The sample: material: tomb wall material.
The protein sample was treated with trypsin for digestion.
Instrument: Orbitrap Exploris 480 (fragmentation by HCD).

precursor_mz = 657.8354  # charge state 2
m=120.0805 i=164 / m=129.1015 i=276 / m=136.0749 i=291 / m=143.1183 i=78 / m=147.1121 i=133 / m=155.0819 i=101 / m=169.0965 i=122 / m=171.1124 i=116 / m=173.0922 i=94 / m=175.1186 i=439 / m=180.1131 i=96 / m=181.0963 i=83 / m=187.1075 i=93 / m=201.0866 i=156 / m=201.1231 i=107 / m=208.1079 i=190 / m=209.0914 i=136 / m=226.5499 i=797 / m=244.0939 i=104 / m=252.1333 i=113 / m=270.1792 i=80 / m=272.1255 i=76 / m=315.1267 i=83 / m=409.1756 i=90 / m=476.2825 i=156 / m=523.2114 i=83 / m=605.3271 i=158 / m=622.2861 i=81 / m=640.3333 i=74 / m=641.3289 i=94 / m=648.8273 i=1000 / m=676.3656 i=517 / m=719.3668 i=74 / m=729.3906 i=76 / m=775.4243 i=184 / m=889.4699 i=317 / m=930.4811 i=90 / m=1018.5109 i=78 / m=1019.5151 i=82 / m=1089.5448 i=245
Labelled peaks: 143.1183 [internal-VA-CO], 169.0965 [internal-PA], 171.1124 [internal-VA], 173.0922 [internal-AE-CO], 175.1186 [y(1)], 201.0866 [internal-AE], 201.1231 [internal-SL], 208.1079 [b(2)-H2O], 209.0914 [b(2)-NH3], 244.0939 [internal-EN], 315.1267 [internal-AEN], 409.1756 [b(4)-NH3], 476.2825 [y(4)], 523.2114 [b(5)-NH3], 605.3271 [y(5)], 622.2861 [b(6)-NH3], 648.8273 [prec-H2O++], 676.3656 [y(6)], 775.4243 [y(7)], 889.4699 [y(8)], 1018.5109 [y(9)], 1019.5151 [y(9) 13C], 1089.5448 [y(10)]
Matches:
* QPAENVAESLTR	99%
Calculated mass: 1313.6575 Da
Mass error: -1.0 ppm
Matched intensity: 63%
Backbone bonds with an ion: 8 of 11
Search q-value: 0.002
Precursor neutral mass: 1313.656 Da